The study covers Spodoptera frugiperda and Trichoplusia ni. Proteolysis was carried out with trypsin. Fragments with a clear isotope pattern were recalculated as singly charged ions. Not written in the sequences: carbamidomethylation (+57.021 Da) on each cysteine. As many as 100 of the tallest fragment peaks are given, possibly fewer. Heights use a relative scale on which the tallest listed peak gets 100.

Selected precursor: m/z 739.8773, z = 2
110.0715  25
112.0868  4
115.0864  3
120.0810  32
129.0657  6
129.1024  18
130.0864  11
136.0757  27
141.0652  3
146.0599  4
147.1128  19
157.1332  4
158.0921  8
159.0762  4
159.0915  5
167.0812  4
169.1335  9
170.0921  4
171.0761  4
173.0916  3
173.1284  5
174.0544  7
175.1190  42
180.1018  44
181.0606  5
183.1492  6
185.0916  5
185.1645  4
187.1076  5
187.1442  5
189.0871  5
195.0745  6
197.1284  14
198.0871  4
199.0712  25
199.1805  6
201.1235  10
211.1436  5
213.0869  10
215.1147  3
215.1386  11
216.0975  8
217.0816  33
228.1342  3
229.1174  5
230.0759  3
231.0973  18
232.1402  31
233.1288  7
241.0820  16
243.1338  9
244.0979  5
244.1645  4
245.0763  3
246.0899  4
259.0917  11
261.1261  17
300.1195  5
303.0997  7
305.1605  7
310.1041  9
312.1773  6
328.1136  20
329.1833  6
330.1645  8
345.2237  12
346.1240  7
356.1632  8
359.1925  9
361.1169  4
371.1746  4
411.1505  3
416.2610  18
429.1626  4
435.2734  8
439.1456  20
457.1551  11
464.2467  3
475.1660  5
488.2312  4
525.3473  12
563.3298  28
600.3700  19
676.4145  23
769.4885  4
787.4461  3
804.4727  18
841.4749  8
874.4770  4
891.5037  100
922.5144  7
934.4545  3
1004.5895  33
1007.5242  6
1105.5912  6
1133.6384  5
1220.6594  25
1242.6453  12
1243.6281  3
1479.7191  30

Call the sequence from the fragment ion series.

In neutral form, the 2+ precursor at m/z 739.8773 has a mass of 1477.740 Da.

We read the y series from the C-terminus, starting from water plus a proton (19.018):
y1 175.1190: +156.1012 = R
y2 232.1402: +57.0212 = G
y3 345.2237: +113.0835 = L/I
y4 416.2610: +71.0373 = A
y5 563.3298: +147.0688 = F
y6 676.4145: +113.0847 = L/I
y7 804.4727: +128.0582 = Q
y8 891.5037: +87.0310 = S
y9 1004.5895: +113.0858 = L/I
y10 1133.6384: +129.0489 = E
y11 1220.6594: +87.0210 = S
Mass difference, last y ion to MH+: 258.09 = perhaps E + E

b series | from N-terminus | start H+ (1.007):
b2 259.0917: +258.0844 = perhaps E + E
b3 346.1240: +87.0323 = S
b4 475.1660: +129.0420 = E

Reading, N- to C-terminus: (258.0844 Da)SELSQLFALGR (unresolved stretches are given as masses). Mass does not tell L from I, so L stands for either.

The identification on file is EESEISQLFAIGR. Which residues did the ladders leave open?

- EE: calculated 258.085, observed 258.0844
Peptide mass: 1477.741 Da (calculated).

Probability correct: 0.99
Explained peaks: 891.50: y8, 175.12: y1, 1004.59: y9, 217.08: internal-ES, 120.08: Imm-F, 232.14: y2, 563.33: y5, 199.07: internal-ES-H2O, 1220.66: y11, 676.41: y6, 328.11: b3-H2O, 231.10: a2, 804.47: y7, 416.26: y4, 241.08: b2-H2O, 345.22: y3, 259.09: b2, 215.14: internal-EI-CO, 457.16: b4-H2O, 201.12: internal-IS, 243.13: internal-EI, 158.09: y1-NH3, 330.16: internal-SEI, 216.10: internal-SQ, 346.12: b3, 329.18: internal-ISQ, 189.09: internal-ES-CO, 1133.64: y10, 173.13: internal-IS-CO, 475.17: b4, 198.09: internal-SQ-H2O, 112.09: Imm-R-NH3, 874.48: y8-NH3, 215.11: y2-NH3, 787.45: y7-NH3